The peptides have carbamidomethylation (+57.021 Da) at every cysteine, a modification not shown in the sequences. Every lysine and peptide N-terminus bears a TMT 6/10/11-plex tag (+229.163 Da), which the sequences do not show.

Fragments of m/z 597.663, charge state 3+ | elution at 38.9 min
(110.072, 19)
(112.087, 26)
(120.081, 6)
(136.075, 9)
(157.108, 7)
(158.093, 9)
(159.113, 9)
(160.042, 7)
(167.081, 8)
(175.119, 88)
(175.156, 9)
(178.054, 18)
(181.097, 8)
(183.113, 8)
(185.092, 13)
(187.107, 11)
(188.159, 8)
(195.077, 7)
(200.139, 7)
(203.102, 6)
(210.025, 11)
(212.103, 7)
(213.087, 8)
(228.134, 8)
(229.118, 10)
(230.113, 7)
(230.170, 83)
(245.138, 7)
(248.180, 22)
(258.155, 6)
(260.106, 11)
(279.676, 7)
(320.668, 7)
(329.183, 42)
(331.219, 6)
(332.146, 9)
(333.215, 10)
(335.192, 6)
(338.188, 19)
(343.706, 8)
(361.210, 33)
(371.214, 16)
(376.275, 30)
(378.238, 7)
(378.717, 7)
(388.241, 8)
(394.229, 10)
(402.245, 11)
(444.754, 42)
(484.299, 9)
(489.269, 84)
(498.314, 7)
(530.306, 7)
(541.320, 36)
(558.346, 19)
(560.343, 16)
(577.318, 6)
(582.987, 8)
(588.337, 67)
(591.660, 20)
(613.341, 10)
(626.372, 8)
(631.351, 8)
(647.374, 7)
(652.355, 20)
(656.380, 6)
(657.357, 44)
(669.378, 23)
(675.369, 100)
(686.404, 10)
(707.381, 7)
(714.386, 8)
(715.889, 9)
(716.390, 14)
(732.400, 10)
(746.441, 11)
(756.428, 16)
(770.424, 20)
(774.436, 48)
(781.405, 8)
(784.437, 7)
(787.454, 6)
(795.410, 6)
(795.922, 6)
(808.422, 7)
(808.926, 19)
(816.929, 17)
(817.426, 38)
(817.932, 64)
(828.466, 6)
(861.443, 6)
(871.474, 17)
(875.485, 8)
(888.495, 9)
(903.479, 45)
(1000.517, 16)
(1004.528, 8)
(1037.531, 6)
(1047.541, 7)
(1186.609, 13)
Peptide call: MQVSVETTQGLGRR (confident, 99%)
Molecular formula: C71[13C]4H132N23[15N]O24S | Monoisotopic mass: 1789.9672 Da | Intensity explained: 66% | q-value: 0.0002 | Measured neutral mass: 1789.967 Da
Annotated peaks: imm(R-NH3) (112.087), y1-H2O (157.108), y1-NH3 (158.093), internal VS-CO (159.113), y1 (175.119), internal TT-H2O (185.092), internal VS (187.107), internal QV-CO (200.139), internal TT (203.102), internal TQ-H2O (212.103), internal QV (228.134), internal VE (229.118), internal TQ (230.113), cleaved tag (230.170), y5++ (279.676), y2 (331.219), internal ETT (332.146), a1 (333.215), y6-NH3++ (335.192), y6++ (343.706), b1 (361.210), y3-NH3 (371.214), y3 (388.241), y7++ (394.229), y8++ (444.754), y4-NH3 (484.299), b2 (489.269), y5-NH3 (541.320), y5 (558.346), a3 (560.343), b3 (588.337), p-H2O+++ (591.660), a4 (647.374), b4-H2O (657.357), y6-NH3 (669.378), b4 (675.369), y6 (686.404), y13-NH3++ (707.381), y13++ (715.889), y13++ 13C (716.390), a5 (746.441), b5-H2O (756.428), y7-NH3 (770.424), b5 (774.436), y7 (787.454), y8-NH3 (871.474), a6 (875.485), y8 (888.495), b6 (903.479), y9-NH3 (1000.517), b7 (1004.528), y11-NH3 (1186.609)

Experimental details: The enzyme used for digestion was trypsin.